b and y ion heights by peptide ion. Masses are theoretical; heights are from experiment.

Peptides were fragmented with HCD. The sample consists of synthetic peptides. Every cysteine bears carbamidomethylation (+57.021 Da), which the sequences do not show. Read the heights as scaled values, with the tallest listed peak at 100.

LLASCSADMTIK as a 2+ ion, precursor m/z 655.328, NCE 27
147.113 5 y1
227.175 64 b2
260.197 3 y2
298.213 15 b3
361.245 6 y3
385.245 4 b4
463.210 13 y8++
492.285 8 y4
506.726 7 y9++
542.244 8 y10++
598.786 7 y11++
607.312 6 y5
678.349 9 y6
765.381 27 y7
818.371 2 b8
925.412 25 y8
1012.444 54 y9
1083.481 100 y10
1196.565 6 y11

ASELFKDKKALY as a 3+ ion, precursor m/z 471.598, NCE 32
159.076 26 b2
182.081 33 y1
288.119 5 b3
295.165 18 y2
311.700 2 y5++
366.202 2 y3
401.203 2 b4
433.261 10 y7++
494.297 8 y4
506.795 38 y8++
524.295 8 b9++
559.814 2 b10++
563.337 52 y9++
616.356 5 b11++
622.392 12 y5
627.858 51 y10++
671.374 100 y11++
676.366 7 b6
737.419 19 y6
865.514 26 y7
1012.583 17 y8
1047.583 7 b9
1125.667 4 y9

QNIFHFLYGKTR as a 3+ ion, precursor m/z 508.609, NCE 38
175.119 21 y1
202.634 1 y3++
231.145 3 y4++
243.109 7 b2
276.167 14 y2
312.677 8 y5++
320.664 2 b5++
356.193 3 b3
369.219 3 y6++
404.262 10 y3
442.753 4 y7++
461.283 80 y4
511.283 28 y8++
584.817 8 y9++
624.346 100 y5
640.320 3 b5
641.359 2 y10++
698.380 1 y11++
737.430 63 y6
884.499 64 y7
1021.558 10 y8
1168.626 3 y9

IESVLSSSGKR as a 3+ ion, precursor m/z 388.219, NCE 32
175.119 38 y1
224.137 2 y4++
243.134 11 b2
267.653 4 y5++
303.214 3 y2
311.169 8 y6++
330.166 2 b3
360.235 7 y3
367.711 7 y7++
417.246 3 y8++
447.267 18 y4
460.762 3 y9++
525.283 3 y10++
534.299 42 y5
621.331 100 y6
734.416 69 y7
833.484 7 y8

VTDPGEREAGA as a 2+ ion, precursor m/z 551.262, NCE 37
147.076 3 y2
201.123 9 b2
316.150 2 b3
393.691 23 y8++
503.257 3 y5
632.300 2 y6
689.321 17 y7
786.374 100 y8
901.401 10 y9
1002.449 6 y10

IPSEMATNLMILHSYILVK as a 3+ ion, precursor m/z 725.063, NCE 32
147.113 83 y1
211.144 53 b2
246.181 57 y2
298.176 9 b3
359.265 38 y3
427.219 10 b4
430.255 38 y7++
472.349 9 y4
486.797 16 y8++
543.340 5 y9++
608.860 9 y10++
635.413 9 y5
722.445 64 y6
726.373 62 b13++
769.889 9 b14++
772.947 45 y13++
808.466 48 y14++
844.387 57 b8
851.421 45 b15++
859.504 100 y7
873.986 47 y15++
907.963 12 b16++
938.507 26 y16++
957.471 26 b9
964.505 7 b17++
972.588 84 y8
982.023 91 y17++
1030.550 31 y18++
1085.672 38 y9
1088.511 31 b10
1201.596 9 b11
1216.712 41 y10

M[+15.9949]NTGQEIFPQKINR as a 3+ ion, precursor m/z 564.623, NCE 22
262.086 64 b2
363.133 18 b3
378.230 45 y6++
451.764 36 y7++
508.306 18 y8++
572.827 27 y9++
636.857 9 y10++
665.367 100 y11++
715.891 91 y12++
755.452 27 y6
772.913 27 y13++
790.340 9 b7

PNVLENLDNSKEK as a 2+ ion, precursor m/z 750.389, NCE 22
147.113 9 y1
212.103 55 b2
276.155 8 y2
311.171 100 b3
424.255 52 b4
491.282 8 y4
553.298 51 b5
605.325 57 y5
644.841 8 y11++
677.336 29 b12++
701.862 25 y12++
720.352 25 y6
833.436 12 y7
895.452 48 b8
947.479 69 y8
1076.522 65 y9
1189.606 80 y10
1288.674 26 y11

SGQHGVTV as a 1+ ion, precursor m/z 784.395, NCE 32
145.061 2 b2
219.134 4 y2
273.119 5 b3
410.178 47 b4
467.200 98 b5
512.283 46 y5
566.268 100 b6
667.316 20 b7
697.363 3 y7

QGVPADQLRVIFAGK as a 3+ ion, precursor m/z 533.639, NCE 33
147.113 10 y1
186.087 12 b2
204.134 16 y2
275.171 8 y3
285.156 17 b3
422.240 7 y4
516.322 9 y9++
573.835 11 y10++
609.354 25 y11++
634.392 1 y6
657.880 100 y12++
707.414 5 y13++
726.902 2 b14++
735.925 2 y14++
790.493 2 y7
903.577 2 y8
1146.663 2 y10
1217.700 2 y11

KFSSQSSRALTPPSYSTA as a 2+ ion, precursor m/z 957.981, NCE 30
191.103 5 y2
276.171 4 b2
278.135 2 y3
528.230 2 y5
578.293 2 b5
597.317 4 b11++
625.283 8 y6
645.844 6 b12++
694.370 4 b13++
722.336 100 y7
737.886 10 b14++
819.418 10 b15++
823.383 6 y8
862.934 11 b16++
908.458 3 b8
913.458 8 b17++
936.467 3 y9
979.496 2 b9
1092.580 9 b10
1193.627 44 b11
1290.680 2 b12

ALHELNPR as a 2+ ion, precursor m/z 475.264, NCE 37
175.119 11 y1
185.128 2 b2
272.172 19 y2
322.187 15 b3
383.204 70 y6++
386.215 10 y3
439.746 3 y7++
451.230 5 b4
499.299 66 y4
564.314 1 b5
628.341 100 y5
765.400 33 y6

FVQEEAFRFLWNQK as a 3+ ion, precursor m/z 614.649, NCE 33
147.113 11 y1
247.144 24 b2
275.171 9 y2
375.203 5 b3
389.214 16 y3
496.277 3 y7++
569.811 6 y8++
575.294 15 y4
605.330 15 y9++
669.851 22 y10++
688.378 3 y5
734.373 42 y11++
798.402 100 y12++
835.446 6 y6
847.936 20 y13++
991.547 3 y7
1138.616 3 y8
1209.653 4 y9
1338.695 5 y10
1467.738 3 y11